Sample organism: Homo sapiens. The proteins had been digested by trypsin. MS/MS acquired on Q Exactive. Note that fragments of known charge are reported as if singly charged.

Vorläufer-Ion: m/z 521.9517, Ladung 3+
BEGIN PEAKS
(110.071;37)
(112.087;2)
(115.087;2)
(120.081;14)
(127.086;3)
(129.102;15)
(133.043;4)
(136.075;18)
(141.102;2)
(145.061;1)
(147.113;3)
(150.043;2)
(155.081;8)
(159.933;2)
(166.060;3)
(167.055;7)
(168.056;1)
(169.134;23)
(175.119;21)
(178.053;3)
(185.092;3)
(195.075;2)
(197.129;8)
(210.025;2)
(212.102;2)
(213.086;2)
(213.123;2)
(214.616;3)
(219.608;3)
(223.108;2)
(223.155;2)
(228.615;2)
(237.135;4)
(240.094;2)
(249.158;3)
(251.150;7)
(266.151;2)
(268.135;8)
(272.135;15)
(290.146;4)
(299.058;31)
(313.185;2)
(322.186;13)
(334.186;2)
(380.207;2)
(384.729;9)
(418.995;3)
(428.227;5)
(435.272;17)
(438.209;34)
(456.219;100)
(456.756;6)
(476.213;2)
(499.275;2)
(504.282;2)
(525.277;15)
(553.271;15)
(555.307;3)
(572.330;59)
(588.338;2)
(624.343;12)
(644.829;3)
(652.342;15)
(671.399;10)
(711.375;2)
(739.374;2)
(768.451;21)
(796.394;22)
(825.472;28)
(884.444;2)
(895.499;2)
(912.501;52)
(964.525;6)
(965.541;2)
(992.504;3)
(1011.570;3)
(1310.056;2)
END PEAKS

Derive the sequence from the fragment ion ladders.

Precursor at m/z 521.9517 and 3+, hence neutral mass 1562.833 Da.

Start at 19.018 (water plus a proton) and follow the y series from the C-terminus:
y1 175.119: +156.101 = R
y2 322.186: +147.067 = F
y3 435.272: +113.086 = L/I
y4 572.330: +137.058 = H
y5 671.399: +99.069 = V
y6 768.451: +97.052 = P
y7 825.472: +57.021 = G
y8 912.501: +87.029 = S
y9 1011.570: +99.069 = V
From: last y ion; to: whole peptide (MH+); difference: 552.27 = a stretch of undetermined residues

Take a proton (1.007) as the start and read the b series from the N-terminus:
b2 272.135: +271.128 = a gap that may be D + R (this step gives no order)
b4 456.219: +184.084 = a gap that may be P + S (this step gives no order)
b5 553.271: +97.052 = P
b6 652.342: +99.071 = V
b7 739.374: +87.032 = S
b8 796.394: +57.020 = G

The steps fix {271.128}{184.084}PVSGPVHLFR, where a mass stands for residues that they leave open. L is written for L/I.

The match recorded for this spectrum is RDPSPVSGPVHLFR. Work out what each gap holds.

271.128: RD, 271.128 by calculation
184.084: PS, 184.085 by calculation
Whole peptide: calculated 1562.832 Da, measured 1562.833.

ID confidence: confident, 99%
Explained peaks:
110.071 Imm-H
112.087 Imm-R-NH3
120.081 Imm-F
127.086 internal GP-CO
145.061 internal SG
155.081 internal GP
169.134 internal PV-CO
175.119 y1
185.092 internal PS
197.129 internal PV
213.086 internal DP
219.608 b4-H2O^2+
223.155 internal HL-CO
228.615 b4^2+
237.135 internal VH
251.150 internal HL
268.135 b5-H2O^2+
272.135 b2
322.186 y2
334.186 internal PVH
384.729 y6^2+
428.227 a4
435.272 y3
438.209 b4-H2O
456.219 b4
456.756 y8^2+
525.277 a5
553.271 b5
555.307 y4-NH3
572.330 y4
624.343 a6
652.342 b6
671.399 y5
711.375 a7
739.374 b7
768.451 y6
796.394 b8
825.472 y7
912.501 y8
1011.570 y9